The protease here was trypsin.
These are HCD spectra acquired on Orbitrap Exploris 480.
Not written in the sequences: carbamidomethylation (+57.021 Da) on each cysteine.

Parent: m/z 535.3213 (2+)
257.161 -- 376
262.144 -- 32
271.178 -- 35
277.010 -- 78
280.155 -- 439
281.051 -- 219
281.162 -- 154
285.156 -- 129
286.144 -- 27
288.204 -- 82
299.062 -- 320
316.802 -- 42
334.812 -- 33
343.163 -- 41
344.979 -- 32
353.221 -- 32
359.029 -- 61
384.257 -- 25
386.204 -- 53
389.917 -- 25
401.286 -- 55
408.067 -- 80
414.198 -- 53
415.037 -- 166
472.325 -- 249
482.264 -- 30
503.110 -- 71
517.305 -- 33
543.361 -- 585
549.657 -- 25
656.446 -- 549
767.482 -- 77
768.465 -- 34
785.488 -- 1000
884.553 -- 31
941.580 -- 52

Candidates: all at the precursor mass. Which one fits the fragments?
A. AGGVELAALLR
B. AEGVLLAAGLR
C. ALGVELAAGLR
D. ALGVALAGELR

AGGVELAALLR, listed as A. Compare the matched b and y ions: 10 for A, 1 for B, 1 for C and 1 for D.

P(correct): 0.99
Fragment ions:
y7+	785.488
y5+	543.361
y6+	656.446
a4+	257.161
y4+	472.325
b4+	285.156
y2+	288.204
y7-H2O+	767.482
y3+	401.286
a5+	386.204
b5+	414.198
y9+	941.580
int. GGVE	343.163
y2-NH3+	271.178
y7-NH3+	768.465
y8+	884.553
y3-NH3+	384.257